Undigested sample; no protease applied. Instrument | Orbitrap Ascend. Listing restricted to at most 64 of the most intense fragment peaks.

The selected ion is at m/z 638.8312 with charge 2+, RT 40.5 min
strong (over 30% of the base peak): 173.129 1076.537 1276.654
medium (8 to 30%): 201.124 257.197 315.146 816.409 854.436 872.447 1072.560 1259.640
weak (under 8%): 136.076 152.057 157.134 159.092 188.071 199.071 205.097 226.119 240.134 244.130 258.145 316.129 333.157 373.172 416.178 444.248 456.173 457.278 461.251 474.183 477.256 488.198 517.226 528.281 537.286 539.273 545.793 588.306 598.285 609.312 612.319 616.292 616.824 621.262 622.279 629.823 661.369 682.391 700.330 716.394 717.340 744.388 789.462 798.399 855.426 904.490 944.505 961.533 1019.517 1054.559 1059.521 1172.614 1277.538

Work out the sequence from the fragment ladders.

Precursor m/z 638.8312, charge 2+, neutral mass 1275.648 Da.

y ladder as read from the C-terminus, with water plus a proton (19.018) as the base:
y1 205.097: +186.079 = W
y2 333.157: +128.060 = Q
y3 461.251: +128.094 = K
y5 661.369: +200.118 = a gap, perhaps L/I + S, or T + V
y6 789.462: +128.093 = K
y7 904.490: +115.028 = D
y8 1019.517: +115.027 = D
y9 1076.537: +57.020 = G
Remainder from the last y ion to MH+: 200.12 = a gap, perhaps L/I + S, or T + V

b ions in order from the N-terminus, measured from a proton (1.007):
b2 201.124: +200.117 = a gap, perhaps L/I + S, or T + V
b3 258.145: +57.021 = G
b4 373.172: +115.027 = D
b5 488.198: +115.026 = D
b6 616.292: +128.094 = K
b7 717.340: +101.048 = T
b8 816.409: +99.069 = V
b9 944.505: +128.096 = K
b10 1072.560: +128.055 = Q
Difference between MH+ less water and the last b ion: 186.08 = W

These steps get as far as (200.117 Da)GDDKTVKQW, leaving the gaps open.

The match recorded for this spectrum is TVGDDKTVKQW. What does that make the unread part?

Gap 200.117 -> TV (200.116)
The peptide's calculated mass is 1275.646 Da.

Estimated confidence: firm
Fragment matches:
Imm-W	159.092
a2	173.129
b2	201.124
y1	205.097
b3-H2O	240.134
int DK	244.130
b3	258.145
y2-H2O	315.146
y2-NH3	316.129
y2	333.157
b4	373.172
int GDDK	416.178
int DKTV	444.248
int TVKQ	457.278
y3	461.251
b5	488.198
y10++	588.306
b6-H2O	598.285
b6	616.292
precursor-H2O++	629.823
y5	661.369
b7	717.340
y6	789.462
b8-H2O	798.399
b8	816.409
y7	904.490
b9	944.505
y8	1019.517
b10-H2O	1054.559
y9-NH3	1059.521
b10	1072.560
y9	1076.537
precursor	1276.654